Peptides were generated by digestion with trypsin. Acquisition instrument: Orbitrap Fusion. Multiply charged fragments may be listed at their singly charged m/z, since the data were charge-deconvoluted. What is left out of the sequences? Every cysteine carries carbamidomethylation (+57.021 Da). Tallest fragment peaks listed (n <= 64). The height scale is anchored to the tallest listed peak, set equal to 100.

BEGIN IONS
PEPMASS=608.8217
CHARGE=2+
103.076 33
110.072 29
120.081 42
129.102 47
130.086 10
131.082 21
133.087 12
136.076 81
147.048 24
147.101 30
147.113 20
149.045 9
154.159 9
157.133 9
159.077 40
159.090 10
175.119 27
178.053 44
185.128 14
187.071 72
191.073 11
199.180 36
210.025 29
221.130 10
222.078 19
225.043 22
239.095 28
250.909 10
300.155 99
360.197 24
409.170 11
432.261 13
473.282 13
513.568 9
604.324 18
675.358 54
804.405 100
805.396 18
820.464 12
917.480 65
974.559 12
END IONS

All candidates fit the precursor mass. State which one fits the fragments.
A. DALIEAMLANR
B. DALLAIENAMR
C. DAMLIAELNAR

Answer: A
Matches (b and y ions) = 9 for A, 5 for B and 4 for C.

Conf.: 0.99
Ions assigned: 804.405 (y7); 300.155 (b3); 187.071 (b2); 917.480 (y8); 675.358 (y6); 159.077 (a2); 175.119 (y1); 360.197 (y3); 604.324 (y5); 185.128 (internal-AL); 473.282 (y4); 157.133 (internal-AL-CO)